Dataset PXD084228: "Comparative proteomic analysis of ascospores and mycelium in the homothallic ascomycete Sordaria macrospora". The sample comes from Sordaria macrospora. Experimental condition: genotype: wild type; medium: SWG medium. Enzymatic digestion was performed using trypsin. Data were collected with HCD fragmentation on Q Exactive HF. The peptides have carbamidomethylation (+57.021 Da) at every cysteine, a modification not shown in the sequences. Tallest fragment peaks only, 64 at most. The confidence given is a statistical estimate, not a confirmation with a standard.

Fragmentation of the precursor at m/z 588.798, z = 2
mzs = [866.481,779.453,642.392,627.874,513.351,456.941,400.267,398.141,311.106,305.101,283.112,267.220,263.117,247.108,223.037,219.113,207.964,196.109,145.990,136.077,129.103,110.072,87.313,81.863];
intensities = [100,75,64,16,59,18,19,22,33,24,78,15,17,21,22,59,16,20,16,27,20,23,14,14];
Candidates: {"M(ox)YSHELRPK": "99%"}
Elemental formula: C51H81N15O15S | Species: Sordaria macrospora | Measured neutral mass: 1175.581 Da
Matched peaks: 110.072 (Imm-H), 129.103 (y1-H2O), 136.077 (Imm-Y), 247.108 (b2-CH4SO), 283.112 (a2), 311.106 (b2), 398.141 (b3), 400.267 (y3), 513.351 (y4), 642.392 (y5), 779.453 (y6), 866.481 (y7)